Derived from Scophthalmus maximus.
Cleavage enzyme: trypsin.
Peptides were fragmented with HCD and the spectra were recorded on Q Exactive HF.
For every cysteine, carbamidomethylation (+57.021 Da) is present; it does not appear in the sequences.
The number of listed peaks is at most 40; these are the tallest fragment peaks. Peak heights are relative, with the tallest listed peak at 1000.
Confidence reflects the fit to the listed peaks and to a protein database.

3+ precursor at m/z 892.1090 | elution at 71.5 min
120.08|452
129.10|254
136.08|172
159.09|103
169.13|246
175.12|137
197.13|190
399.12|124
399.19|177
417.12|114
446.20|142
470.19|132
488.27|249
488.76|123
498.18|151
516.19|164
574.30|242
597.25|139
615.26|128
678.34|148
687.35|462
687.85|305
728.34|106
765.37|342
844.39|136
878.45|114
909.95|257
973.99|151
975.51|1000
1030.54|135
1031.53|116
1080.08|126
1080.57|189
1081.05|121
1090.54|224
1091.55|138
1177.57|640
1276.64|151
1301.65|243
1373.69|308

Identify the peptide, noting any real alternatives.
EGDDVVLKPGSGFPVSDPISSVMWR (almost certain)

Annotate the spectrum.
imm F (120.08) | imm W (159.09) | int. PV-CO (169.13) | y1 (175.12) | int. PV (197.13) | b4-H2O (399.12) | int. PVSD (399.19) | b4 (417.12) | int. PGSGF (446.20) | y8^2+ (488.27) | b5-H2O (498.18) | b5 (516.19) | b6-H2O (597.25) | b6 (615.26) | y5 (678.34) | y12^2+ (687.35) | b7 (728.34) | y6 (765.37) | y7 (878.45) | y17^2+ (909.95) | y18^2+ (973.99) | y8 (975.51) | y19^2+ (1030.54) | y20^2+ (1080.08) | y9 (1090.54) | y10 (1177.57) | y11 (1276.64) | b13 (1301.65) | y12 (1373.69)

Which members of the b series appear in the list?
b4, b5, b6, b7 and b13.